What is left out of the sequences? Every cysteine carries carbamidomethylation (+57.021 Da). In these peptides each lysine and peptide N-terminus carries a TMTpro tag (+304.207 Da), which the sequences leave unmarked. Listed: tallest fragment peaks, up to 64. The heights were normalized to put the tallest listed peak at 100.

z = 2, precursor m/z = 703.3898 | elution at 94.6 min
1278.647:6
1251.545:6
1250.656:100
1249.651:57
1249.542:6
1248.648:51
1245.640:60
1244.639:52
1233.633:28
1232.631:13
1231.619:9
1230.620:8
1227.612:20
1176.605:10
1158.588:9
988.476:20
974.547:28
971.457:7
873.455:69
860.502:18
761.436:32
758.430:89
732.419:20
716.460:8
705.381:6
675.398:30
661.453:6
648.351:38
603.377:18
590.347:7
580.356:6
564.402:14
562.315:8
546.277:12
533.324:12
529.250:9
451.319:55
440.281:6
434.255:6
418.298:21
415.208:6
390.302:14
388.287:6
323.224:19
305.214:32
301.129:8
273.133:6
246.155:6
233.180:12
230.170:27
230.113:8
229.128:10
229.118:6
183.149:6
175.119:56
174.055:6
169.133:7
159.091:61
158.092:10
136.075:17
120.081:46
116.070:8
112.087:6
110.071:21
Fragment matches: y6 at 758.430 | y7 at 873.455 | Imm-W at 159.091 | y1 at 175.119 | b3 at 648.351 | cleaved tag at 305.214 | b4 at 761.436 | b6 at 974.547 | b1 at 418.298 | y8 at 988.476 | b5 at 860.502 | a1 at 390.302 | y4 at 546.277 | b2 at 533.324 | y2-NH3 at 229.128 | y1-NH3 at 158.092 | y4-NH3 at 529.250 | y8-NH3 at 971.457 | Imm-R-NH3 at 112.087 | y2 at 246.155 | y3-NH3 at 415.208
Sequences that fit:
#1 LDDLVNWAR - 99%
PTMs: only the fixed ones; Formula: C57[13C]7H101N15[15N]2O18; Calculated monoisotopic mass: 1404.7686 Da; Precursor mass error: -2.5 ppm; Intensity explained: 40%; Cleavages seen: 8 of 8; Source protein: NADH dehydrogenase [ubiquinone] iron-sulfur protein 7, mitochondrial (NDUFS7, O75251); Taxon: Homo sapiens; Precursor neutral mass: 1404.765 Da

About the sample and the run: The sample was taken from Homo sapiens. Proteins were subjected to digestion with trypsin. The instrument in this experiment was Orbitrap Exploris 480; ions were fragmented by HCD.